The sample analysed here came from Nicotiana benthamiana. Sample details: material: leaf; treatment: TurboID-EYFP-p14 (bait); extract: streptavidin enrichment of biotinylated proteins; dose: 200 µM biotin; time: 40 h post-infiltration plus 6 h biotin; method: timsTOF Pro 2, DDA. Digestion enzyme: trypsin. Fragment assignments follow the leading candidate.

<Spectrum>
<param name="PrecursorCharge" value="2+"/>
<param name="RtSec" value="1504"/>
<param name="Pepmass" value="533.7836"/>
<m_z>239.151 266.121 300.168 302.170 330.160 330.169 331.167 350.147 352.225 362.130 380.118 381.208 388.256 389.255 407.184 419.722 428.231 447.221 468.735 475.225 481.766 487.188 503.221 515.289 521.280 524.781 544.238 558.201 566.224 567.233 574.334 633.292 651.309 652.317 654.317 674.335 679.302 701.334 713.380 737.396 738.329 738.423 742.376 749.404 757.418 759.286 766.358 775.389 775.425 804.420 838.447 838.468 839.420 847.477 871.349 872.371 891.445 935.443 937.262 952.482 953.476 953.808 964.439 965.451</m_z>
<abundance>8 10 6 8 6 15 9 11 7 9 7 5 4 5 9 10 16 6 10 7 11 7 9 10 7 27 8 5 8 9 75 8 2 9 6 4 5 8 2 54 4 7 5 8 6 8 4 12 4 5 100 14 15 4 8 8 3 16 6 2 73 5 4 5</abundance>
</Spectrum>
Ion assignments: 300.168 = internal WL, 302.170 = a3, 330.169 = b3, 350.147 = internal YW, 388.256 = y3, 419.722 = y6(2+), 428.231 = internal WLQ, 468.735 = y7-NH3(2+), 475.225 = b4-H2O, 524.781 = prec-H2O(2+), 566.224 = internal DTYW, 574.334 = y4, 651.309 = a5, 679.302 = b5, 737.396 = y5, 838.447 = y6, 953.476 = y7
Best candidate: IDTYWLQK
ID confidence: 98%
Modified residues: none; Formula: C51H75N11O14; Monoisotopic mass: 1065.5495 Da; Precursor mass error: +3.0 ppm; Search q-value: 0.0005; Precursor neutral mass: 1065.553 Da